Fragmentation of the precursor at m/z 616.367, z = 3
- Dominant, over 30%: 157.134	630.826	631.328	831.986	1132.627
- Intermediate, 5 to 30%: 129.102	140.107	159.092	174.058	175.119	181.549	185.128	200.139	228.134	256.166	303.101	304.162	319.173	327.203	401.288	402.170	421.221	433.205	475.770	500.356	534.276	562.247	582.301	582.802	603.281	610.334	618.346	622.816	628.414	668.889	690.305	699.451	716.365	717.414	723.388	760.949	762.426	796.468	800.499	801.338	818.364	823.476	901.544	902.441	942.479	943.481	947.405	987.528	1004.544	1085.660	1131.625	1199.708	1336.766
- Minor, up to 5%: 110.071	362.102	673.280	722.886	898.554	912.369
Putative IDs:
1. AIAAK[+56.0262]HNK[+56.0262]TTAQVLIR | 0.90
Modifications: propionylation on K5 and propionylation on K8 | Elemental formula: C82H143N25O23 | Intensity explained: 36% | Bond coverage: 13 of 15 | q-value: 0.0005 | Protein: Aldo-keto reductase family 1 member B1 (AKR1B1, P15121) | Location: 236-251 | Residues whose order the peaks leave open: A1-I2
Matched peaks:
y(1) 175.12
y(3) 401.29
y(4) 500.36
y(5) 628.41
y(6) 699.45
y(7) 800.50
y(8) 901.54
y(9) 1085.66
y(10) 1199.71
y(11) 1336.77
y(11)++ 668.89
y(12)++ 760.95
y(13)++ 796.47
y(14)++ 831.99
b(2) 185.13
b(3) 256.17
b(4) 327.20
b(7) 762.43
y(14)-NH3++ 823.48
b(10)-NH3 1131.63
a(2) 157.13
H immonium 110.07

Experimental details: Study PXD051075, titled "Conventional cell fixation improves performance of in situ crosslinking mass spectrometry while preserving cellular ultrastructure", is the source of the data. The study's record names Escherichia coli and Homo sapiens. Experimental condition: strain: A549; material: cells; treatment: 4% formaldehyde fixation; dose: 1 mM labeling reagent; time: 30 min labeling; medium: Ham's F-12K with 10% FBS. The peptides come from proteins digested with trypsin. Instrument: Orbitrap Eclipse, HCD.